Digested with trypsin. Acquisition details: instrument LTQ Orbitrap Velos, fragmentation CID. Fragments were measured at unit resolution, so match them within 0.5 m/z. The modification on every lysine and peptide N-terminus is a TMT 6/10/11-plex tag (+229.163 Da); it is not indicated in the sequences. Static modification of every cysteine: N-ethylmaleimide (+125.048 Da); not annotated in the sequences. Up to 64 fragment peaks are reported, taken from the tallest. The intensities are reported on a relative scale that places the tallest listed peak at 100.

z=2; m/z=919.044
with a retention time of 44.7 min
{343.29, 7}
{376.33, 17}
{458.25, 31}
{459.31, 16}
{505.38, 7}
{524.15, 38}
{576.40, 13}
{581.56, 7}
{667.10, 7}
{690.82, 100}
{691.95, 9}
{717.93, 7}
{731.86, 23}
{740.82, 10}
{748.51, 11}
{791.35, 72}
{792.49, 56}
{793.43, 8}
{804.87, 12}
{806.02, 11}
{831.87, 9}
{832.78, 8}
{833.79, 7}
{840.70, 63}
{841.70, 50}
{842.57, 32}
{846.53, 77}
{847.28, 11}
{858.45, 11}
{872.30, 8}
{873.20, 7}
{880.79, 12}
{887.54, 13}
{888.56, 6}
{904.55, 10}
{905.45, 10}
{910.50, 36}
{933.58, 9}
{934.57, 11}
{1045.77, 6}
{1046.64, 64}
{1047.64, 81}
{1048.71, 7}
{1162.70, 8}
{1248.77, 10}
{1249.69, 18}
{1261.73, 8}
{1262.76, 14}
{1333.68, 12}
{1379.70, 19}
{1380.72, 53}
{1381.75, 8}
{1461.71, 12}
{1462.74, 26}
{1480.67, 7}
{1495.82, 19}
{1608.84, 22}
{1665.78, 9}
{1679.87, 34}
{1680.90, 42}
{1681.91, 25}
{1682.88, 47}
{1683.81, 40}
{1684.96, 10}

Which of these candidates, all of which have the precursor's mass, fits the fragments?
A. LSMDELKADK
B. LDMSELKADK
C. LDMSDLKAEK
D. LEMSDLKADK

Answer: C (LDMSDLKAEK). Looking at matched b and y ions, we get 5 for A, 9 for B, 18 for C and 5 for D.

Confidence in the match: 99%
Fragment ions: 376.33 [y1] | 505.38 [y2] | 576.40 [y3] | 933.58 [y4] | 1046.64 [y5] | 524.15 [y5²⁺] | 581.56 [y6²⁺] | 1248.77 [y7] | 1379.70 [y8] | 690.82 [y8²⁺] | 343.29 [b1] | 458.25 [b2] | 791.35 [b5] | 904.55 [b6] | 1261.73 [b7] | 667.10 [b8²⁺] | 1461.71 [b9] | 910.50 [prec-H2O²⁺]